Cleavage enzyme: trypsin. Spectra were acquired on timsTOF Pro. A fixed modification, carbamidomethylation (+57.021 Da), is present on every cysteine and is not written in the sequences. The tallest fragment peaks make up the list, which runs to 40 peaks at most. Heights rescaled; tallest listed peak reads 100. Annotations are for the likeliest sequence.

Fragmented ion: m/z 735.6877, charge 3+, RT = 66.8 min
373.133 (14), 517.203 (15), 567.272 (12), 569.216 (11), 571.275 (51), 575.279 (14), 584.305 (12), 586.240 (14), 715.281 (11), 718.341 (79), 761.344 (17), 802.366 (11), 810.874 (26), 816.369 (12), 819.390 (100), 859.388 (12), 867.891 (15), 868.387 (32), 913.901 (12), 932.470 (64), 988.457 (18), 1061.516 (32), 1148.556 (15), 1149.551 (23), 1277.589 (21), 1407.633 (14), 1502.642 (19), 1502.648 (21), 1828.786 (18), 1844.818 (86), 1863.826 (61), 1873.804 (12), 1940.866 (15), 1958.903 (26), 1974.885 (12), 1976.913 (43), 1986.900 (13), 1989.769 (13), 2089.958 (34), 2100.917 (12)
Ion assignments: 571.28 y4+, 718.34 y5+, 802.37 y6-NH3+, 819.39 y6+, 932.47 y7+, 1061.52 y8+
Potential peptides:
* INVQDTSEKEELTFCVHR (probable, 90%)
Formula: C93H149N27O33S | Mass error: -5.4 ppm | From protein: Galectin-3-binding protein A-like (LOC113047552, A0A6P6JXQ4) | Protein positions: 170-187 | Residues whose order the peaks leave open: I1-E10, C15-R18